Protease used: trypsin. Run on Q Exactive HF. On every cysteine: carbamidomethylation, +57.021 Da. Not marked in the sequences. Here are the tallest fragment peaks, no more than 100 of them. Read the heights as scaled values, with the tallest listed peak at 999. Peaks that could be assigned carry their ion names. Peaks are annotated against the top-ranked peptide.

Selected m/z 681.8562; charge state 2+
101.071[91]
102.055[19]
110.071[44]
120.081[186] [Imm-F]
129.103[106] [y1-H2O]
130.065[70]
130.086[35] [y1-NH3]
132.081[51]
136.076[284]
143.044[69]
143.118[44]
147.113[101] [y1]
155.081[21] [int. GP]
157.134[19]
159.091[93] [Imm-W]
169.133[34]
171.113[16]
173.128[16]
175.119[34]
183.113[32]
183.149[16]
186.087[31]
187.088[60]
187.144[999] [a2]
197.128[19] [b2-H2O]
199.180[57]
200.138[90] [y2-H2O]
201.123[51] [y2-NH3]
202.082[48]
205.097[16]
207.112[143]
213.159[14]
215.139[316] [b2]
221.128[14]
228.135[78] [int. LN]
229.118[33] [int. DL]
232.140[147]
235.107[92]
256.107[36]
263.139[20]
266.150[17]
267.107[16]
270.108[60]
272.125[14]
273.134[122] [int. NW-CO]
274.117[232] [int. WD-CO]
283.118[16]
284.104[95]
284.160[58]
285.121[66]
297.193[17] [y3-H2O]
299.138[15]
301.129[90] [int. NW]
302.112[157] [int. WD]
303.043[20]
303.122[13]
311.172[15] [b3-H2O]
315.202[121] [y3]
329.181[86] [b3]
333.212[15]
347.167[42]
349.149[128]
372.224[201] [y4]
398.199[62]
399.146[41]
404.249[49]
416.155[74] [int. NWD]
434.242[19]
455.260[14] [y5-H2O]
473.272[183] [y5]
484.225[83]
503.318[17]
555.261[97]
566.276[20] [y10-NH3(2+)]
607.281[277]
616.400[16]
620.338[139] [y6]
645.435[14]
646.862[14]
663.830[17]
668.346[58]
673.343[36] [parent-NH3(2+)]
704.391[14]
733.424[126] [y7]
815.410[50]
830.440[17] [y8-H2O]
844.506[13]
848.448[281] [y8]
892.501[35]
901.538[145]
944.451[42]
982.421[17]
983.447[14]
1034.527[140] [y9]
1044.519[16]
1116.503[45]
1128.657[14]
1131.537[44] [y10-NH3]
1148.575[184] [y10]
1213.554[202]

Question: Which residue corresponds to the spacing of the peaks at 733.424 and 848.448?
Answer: The two peaks differ by 115.024; this matches aspartate (D), residue mass 115.027.

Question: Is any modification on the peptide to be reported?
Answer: No modification to report.

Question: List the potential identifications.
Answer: TLNWDLFTGPAK
Estimated probability: 0.99

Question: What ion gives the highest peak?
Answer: Identity of m/z 187.144: a2 - the first 2 residues (TL), charge 1+, minus CO.

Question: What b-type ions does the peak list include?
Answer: b2 and b3.

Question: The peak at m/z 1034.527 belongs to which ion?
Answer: The ion y9 gives the peak at m/z 1034.527; it corresponds to the last 9 residues (WDLFTGPAK), charge 1+.

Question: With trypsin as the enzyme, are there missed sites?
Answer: No.